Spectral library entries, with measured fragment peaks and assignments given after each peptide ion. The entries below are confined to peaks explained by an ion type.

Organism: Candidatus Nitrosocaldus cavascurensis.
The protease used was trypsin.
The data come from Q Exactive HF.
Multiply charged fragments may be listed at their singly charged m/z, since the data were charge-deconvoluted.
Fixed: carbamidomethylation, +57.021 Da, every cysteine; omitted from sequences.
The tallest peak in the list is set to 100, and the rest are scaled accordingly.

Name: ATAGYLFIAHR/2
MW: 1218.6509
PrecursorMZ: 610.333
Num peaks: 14
86.097 51 imm L/I
136.076 28 imm Y
145.097 29 a2
155.081 31 b2-18
173.092 25 b2
175.119 69 y1
283.139 27 b4-18
383.214 28 y3
496.298 32 y4
643.367 100 y5
756.450 77 y6
919.514 33 y7
976.535 58 y8
1047.572 61 y9
Reliability: 0.99

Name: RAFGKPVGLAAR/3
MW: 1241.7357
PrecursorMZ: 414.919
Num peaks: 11
86.097 20 imm L/I
175.119 18 y1
317.193 11 y3
430.276 9 y4
432.234 22 b4
487.298 100 y5
543.302 11 b5-17
560.330 73 b5
586.367 36 y6
657.383 31 b6
683.419 60 y7
Reliability: 0.99

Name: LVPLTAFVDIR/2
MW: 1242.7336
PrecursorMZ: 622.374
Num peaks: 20
86.097 23 imm L/I
120.081 5 imm F
175.119 8 y1
183.149 61 int(PL-28)
185.165 30 a2
211.144 37 int(PL)
213.160 8 b2
215.139 3 int(LT)
288.203 71 y2
294.182 4 int(PLT-18)
312.192 13 int(PLT)
383.228 4 int(PLTA)
502.299 10 y4
649.366 25 y5
720.403 25 y6
803.446 3 y7-18
821.451 100 y7
934.534 26 y8
1013.577 23 y9-18
1031.586 72 y9
Reliability: 0.99

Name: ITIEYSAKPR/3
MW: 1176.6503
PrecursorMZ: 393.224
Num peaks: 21
84.081 4 imm K-17
86.097 100 imm L/I
102.055 3 imm E
136.075 5 imm Y
175.119 4 y1
187.144 53 a2
197.128 4 b2-18
215.139 27 b2
243.134 8 int(IE)
251.103 2 int(YS)
272.171 9 y2
279.671 3 y5^2+
344.181 4 int(TIE)
400.266 4 y3
471.302 7 y4
558.335 22 y5
721.398 50 y6
832.429 18 y7-18
850.440 60 y7
963.524 14 y8
1064.572 10 y9
Reliability: 0.99